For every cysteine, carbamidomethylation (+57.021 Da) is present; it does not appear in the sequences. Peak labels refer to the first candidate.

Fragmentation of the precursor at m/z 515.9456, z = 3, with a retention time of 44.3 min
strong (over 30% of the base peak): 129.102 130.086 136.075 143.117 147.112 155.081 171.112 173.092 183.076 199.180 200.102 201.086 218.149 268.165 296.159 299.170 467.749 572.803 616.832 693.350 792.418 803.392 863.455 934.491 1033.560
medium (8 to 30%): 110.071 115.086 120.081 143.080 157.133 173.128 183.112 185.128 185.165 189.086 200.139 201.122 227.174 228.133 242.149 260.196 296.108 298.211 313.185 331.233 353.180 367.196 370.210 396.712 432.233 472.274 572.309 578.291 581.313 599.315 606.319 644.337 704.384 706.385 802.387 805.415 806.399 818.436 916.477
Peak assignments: 147.112 [y1 +K] | 606.319 [y5] | 693.350 [y6 +S] | 792.418 [y7 +V] | 396.712 [y7^2] | 863.455 [y8 +A] | 432.233 [y8^2] | 934.491 [y9 +A] | 467.749 [y9^2] | 1033.560 [y10 +V] | 581.313 [y11^2 +Q] | 616.832 [y12^2 +A] | 201.086 [b2 +EA] | 129.102 [y1-18] | 130.086 [y1-17] | 916.477 [y9-18] | 572.309 [y11-18^2] | 572.803 [y11-17^2] | 183.076 [b2-18] | 296.159 [b3-18] | 367.196 [b4-18] | 173.092 [a2] | 115.086 [internal-AA-28] | 143.080 [internal-AA] | 143.117 [internal-VA-28] | 157.133 [internal-AI-28] | 171.112 [internal-VA] | 185.128 [internal-AI] | 200.102 [internal-AQ] | 200.139 [internal-QV-28] | 228.133 [internal-QV] | 242.149 [internal-VAA] | 299.170 [internal-AQV] | 313.185 [internal-IAQ] | 370.210 [internal-AQVA]
Top candidate: EAIAQVAAVSSRSEK - confident
PTMs: none | Formula: C64H112N20O24 | Calculated mass: 1544.8158 Da | Cleavages seen: 10 of 14 | Residues whose order the peaks leave open: E1-A2, S11-E14

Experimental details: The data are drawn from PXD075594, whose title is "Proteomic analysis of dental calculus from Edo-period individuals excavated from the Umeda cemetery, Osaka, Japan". The sample: organism: Homo sapiens; material: dental calculus (archaeological). Peptides were generated by digestion with trypsin. Fragment spectra were generated by HCD and measured on Q Exactive Plus.